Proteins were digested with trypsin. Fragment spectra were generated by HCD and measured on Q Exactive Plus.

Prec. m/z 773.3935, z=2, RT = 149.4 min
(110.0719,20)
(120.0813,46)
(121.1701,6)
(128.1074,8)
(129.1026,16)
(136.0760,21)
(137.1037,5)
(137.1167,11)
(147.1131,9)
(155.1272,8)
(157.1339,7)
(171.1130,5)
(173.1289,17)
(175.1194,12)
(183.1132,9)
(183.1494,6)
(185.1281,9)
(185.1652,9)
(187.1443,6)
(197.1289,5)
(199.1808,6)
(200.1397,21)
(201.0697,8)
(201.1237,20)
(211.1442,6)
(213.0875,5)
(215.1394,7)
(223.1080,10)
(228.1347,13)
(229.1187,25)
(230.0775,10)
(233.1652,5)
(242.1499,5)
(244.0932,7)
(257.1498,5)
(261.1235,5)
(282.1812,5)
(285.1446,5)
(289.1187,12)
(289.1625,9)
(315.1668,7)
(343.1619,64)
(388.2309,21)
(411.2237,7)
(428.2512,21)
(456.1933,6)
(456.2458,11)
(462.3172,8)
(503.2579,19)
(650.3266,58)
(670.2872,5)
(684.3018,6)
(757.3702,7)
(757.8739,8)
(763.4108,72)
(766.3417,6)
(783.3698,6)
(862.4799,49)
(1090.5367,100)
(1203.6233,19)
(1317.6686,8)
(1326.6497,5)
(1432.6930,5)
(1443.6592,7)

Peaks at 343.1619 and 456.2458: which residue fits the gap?
A gap of 113.0839 fits leucine or isoleucine (L/I), residue mass 113.0841.

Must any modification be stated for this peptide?
Yes, record N-ethylmaleimide on C5.

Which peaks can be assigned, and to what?
175.1194 → y1 +R
289.1625 → y2 +N
388.2309 → y3 +V
503.2579 → y4 +D
650.3266 → y5 +F
763.4108 → y6 +I
862.4799 → y7 +V
1090.5367 → y8 +C(nem)
1203.6233 → y9 +L
1317.6686 → y10 +N
1432.6930 → y11 +D
229.1187 → b2 +LD
343.1619 → b3 +N
456.2458 → b4 +L
684.3018 → b5 +C(nem)
783.3698 → b6 +V
766.3417 → b6-NH3
201.1237 → a2
315.1668 → a3
428.2512 → a4
200.1397 → int NL-CO
228.1347 → int NL
230.0775 → int DN
456.1933 → int NLC(nem)
120.0813 → imm(F)

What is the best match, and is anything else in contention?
{"LDNLC(nem)VIFDVNR": 0.99}

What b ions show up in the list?
b2, b3, b4, b5 and b6.

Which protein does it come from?
transketolase (Tkt, Q9VHN7), residues 174 to 185.

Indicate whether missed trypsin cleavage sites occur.
None present.

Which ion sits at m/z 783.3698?
The ion at m/z 783.3698 is b6, corresponding to the first 6 residues (LDNLCV), charge 1+.